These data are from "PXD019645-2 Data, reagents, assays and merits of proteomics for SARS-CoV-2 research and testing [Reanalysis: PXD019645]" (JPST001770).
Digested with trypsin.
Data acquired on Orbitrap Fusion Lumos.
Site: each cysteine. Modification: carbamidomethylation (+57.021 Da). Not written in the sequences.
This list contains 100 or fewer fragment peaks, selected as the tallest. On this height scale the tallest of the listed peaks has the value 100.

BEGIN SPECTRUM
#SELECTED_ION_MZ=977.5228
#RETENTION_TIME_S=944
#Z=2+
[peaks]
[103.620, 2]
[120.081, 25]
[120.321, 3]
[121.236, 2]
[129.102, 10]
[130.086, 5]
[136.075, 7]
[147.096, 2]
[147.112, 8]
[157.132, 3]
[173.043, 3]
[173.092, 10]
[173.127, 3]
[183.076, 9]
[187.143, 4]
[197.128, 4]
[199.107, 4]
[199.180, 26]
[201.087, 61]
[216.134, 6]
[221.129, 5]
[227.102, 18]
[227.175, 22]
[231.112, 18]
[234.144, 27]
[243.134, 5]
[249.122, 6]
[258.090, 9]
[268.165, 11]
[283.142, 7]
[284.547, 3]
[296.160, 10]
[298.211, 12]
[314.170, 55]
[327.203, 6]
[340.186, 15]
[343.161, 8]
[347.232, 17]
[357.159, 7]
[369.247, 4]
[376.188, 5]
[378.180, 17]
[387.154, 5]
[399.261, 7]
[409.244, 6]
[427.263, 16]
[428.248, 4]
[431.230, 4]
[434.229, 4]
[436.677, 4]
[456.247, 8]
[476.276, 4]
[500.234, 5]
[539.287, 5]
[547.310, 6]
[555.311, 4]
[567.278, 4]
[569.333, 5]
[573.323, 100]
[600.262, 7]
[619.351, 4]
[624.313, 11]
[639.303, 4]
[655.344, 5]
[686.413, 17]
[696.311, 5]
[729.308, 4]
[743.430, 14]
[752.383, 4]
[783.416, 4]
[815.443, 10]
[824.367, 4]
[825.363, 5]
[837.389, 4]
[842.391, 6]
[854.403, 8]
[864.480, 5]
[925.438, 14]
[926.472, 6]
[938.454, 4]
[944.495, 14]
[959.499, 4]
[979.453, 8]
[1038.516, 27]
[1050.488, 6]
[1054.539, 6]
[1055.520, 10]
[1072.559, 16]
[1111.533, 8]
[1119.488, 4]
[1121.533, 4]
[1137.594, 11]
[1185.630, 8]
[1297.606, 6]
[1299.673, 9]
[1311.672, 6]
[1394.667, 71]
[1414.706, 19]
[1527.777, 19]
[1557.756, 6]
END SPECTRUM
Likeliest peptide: EAIILDNLQEELPEISK
How sure: very high, 99%
Alternative assignments: -
Explained intensity: 58%; Bonds covered: 15 of 16; Observed mass: 1953.031 Da; Order not shown by the fragments: E1-A2
What each peak is: {"y1-H2O": 129.10, "y1-NH3": 130.09, "y1": 147.11, "a2": 173.09, "b2-H2O": 183.08, "internal-PE-CO": 199.11, "internal-II-CO": 199.18, "b2": 201.09, "y2-H2O": 216.13, "internal-PE": 227.10, "internal-II": 227.18, "y2": 234.14, "internal-EL": 243.13, "b3-H2O": 296.16, "internal-AII": 298.21, "b3": 314.17, "internal-ELP": 340.19, "internal-LDN": 343.16, "y3": 347.23, "internal-QEE": 387.15, "a4": 399.26, "b4-H2O": 409.24, "b4": 427.26, "internal-ILDN": 456.25, "y4": 476.28, "internal-LQEE": 500.23, "y5-H2O": 555.31, "y5": 573.32, "y6": 686.41, "b7-NH3": 752.38, "y7": 815.44, "b8-H2O": 864.48, "y8-H2O": 926.47, "y8": 944.50, "y9-H2O": 1054.54, "y9-NH3": 1055.52, "y9": 1072.56, "y10": 1185.63, "y11": 1299.67, "y12": 1414.71, "y13": 1527.78}
Probably co-isolated: FTFYPCVLATEGFTSGR, 2+, precursor 976.96. Ions: b2 249.12, y6 624.31, y8 854.40, y9 925.44, y10 1038.52, y11 1137.59, y13 1394.67